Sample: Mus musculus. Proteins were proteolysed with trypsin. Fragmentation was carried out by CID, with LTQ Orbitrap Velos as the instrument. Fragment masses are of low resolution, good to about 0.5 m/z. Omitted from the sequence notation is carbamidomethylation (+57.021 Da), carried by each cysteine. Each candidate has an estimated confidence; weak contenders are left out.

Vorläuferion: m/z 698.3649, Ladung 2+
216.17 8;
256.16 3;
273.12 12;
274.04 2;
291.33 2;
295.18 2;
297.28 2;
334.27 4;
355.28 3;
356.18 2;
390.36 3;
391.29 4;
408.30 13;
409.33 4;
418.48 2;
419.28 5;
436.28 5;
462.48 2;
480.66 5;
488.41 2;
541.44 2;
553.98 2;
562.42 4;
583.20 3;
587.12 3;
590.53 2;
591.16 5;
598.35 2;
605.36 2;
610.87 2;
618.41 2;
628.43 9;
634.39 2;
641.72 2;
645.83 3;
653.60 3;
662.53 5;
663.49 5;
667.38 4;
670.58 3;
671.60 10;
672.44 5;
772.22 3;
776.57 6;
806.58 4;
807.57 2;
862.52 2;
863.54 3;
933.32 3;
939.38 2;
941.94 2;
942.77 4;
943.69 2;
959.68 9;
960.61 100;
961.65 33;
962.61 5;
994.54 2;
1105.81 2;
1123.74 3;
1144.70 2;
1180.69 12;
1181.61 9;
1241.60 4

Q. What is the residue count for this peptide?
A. 13 residues long.

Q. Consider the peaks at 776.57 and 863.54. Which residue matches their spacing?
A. The gap comes to 86.97. The residue that fits is serine (S), residue mass 87.03.

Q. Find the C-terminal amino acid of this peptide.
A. It is lysine (K).

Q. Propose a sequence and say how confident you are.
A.
* SQGYPSSPTAEK(+8.01)K(+8.01) 99%

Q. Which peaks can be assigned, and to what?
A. 216.17 -> b2 | 256.16 -> b3-NH3 | 273.12 -> b3 | 291.33 -> y2 | 408.30 -> a4 | 419.28 -> b4-NH3 | 436.28 -> b4 | 562.42 -> y10^2 | 671.60 -> y6-H2O | 776.57 -> y7 | 863.54 -> y8 | 960.61 -> y9 | 961.65 -> y9 iso1 | 1123.74 -> y10 | 1180.69 -> y11 | 1181.61 -> y11 iso1 | 1241.60 -> b12

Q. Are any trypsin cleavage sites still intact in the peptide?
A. No site was missed.

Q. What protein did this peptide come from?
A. Methylcytosine dioxygenase TET1 (Tet1, Q3URK3), residues 963 to 975.

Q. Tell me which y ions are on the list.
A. y2, y7, y8, y9, y10 and y11.